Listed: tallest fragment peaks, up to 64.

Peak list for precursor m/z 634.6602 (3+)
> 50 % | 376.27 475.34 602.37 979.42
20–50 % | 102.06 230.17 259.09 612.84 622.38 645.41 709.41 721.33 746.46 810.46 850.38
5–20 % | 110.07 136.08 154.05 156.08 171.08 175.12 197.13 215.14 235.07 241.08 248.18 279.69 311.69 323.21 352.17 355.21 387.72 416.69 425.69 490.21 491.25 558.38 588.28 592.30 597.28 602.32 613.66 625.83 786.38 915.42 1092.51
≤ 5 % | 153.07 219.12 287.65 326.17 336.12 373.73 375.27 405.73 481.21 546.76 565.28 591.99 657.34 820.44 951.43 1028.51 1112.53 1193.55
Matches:
1) [+229.1629]-NM[+15.9949]TEEEITSM[+15.9949]VK[+229.1629], probability 0.99
Mods: a TMT 6/10/11-plex tag on the N-terminus, oxidation on M2, oxidation on M10 and a TMT 6/10/11-plex tag on K12; Matched intensity: 67%; Backbone bonds with an ion: 10 of 11; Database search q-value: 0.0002; Protein match: Transcriptional regulator (DQK91_08620, A0A6P1ZL39); Position in protein: 20-31; Taxon: Oceanidesulfovibrio marinus; Order taken from the database: N1-M2
Assignments: 376.27 = y1; 475.34 = y2; 622.38 = y3; 311.69 = y3++; 709.41 = y4; 355.21 = y4++; 810.46 = y5; 405.73 = y5++; 491.25 = b2; 592.30 = b3; 721.33 = b4; 850.38 = b5; 979.42 = b6; 1092.51 = b7; 1193.55 = b8; 558.38 = y3-CH4SO; 279.69 = y3-CH4SO++; 645.41 = y4-CH4SO; 323.21 = y4-CH4SO++; 746.46 = y5-CH4SO; 373.73 = y5-CH4SO++; 657.34 = b4-CH4SO; 786.38 = b5-CH4SO; 915.42 = b6-CH4SO; 1028.51 = b7-CH4SO; 951.43 = a6; 197.13 = int(IT-H2O); 215.14 = int(IT); 235.07 = int(SM[+15.9949]); 241.08 = int(EE-H2O); 259.09 = int(EE); 336.12 = int(TSM[+15.9949]); 102.06 = E immonium; 230.17 = cleaved tag

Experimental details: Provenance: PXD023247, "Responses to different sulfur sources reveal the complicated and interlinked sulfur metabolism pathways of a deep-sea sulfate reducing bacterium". The analysed material came from Oceanidesulfovibrio marinus. Sample conditions: run type: fraction series; strain: CS1; material: cells. Digest: trypsin. Which instrument and fragmentation? Q Exactive Plus and HCD.